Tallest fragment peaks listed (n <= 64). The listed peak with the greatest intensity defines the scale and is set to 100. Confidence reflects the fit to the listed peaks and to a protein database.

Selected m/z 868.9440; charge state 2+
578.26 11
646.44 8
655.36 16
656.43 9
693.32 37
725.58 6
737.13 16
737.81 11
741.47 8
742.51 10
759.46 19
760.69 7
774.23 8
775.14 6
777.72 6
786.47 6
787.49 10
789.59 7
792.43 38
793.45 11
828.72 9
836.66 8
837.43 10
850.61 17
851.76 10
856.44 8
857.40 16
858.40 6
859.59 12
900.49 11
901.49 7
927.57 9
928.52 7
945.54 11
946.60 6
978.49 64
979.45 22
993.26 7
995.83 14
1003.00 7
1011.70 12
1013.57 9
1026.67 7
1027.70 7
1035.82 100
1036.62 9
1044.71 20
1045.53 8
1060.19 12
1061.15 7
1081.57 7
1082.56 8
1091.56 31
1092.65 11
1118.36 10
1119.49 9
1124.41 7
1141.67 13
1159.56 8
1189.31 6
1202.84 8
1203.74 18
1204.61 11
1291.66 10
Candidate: LGQFSLLWVDQM(ox)QR (confident, 99%)
Mods: oxidation on M12
Elemental formula: C78H121N21O22S
Monoisotopic mass: 1735.8716 Da
Precursor mass error: +1.1 ppm
Intensity explained: 43%
Cleavages seen: 7 of 13
Protein match: alanine--glyoxylate transaminase (KP509_12G065300, A0A8T2TPJ6)
Position in protein: 92-105
Observed mass: 1735.873 Da
Peak annotations: 578.26 y4; 646.44 b6 or y10++; 693.32 y5; 741.47 b7-H2O; 742.51 b7-NH3; 759.46 b7; 792.43 y6; 793.45 y6 M+1; 927.57 b8-H2O; 945.54 b8; 946.60 b8 M+1; 978.49 y7; 979.45 y7 M+1; 1026.67 b9-H2O; 1044.71 b9; 1045.53 b9 M+1; 1091.56 y8; 1092.65 y8 M+1; 1141.67 b10-H2O; 1159.56 b10; 1204.61 y9; 1291.66 y10

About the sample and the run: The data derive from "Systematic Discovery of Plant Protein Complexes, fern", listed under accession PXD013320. The biological material was derived from Ceratopteris richardii. Recorded for this sample: run type: fraction series; material: frond extract; extract: native extract, size exclusion chromatography. Peptides were generated by digestion with trypsin. The mass spectrometer was Orbitrap Fusion. MS2 resolution: low (0.5 m/z tolerance).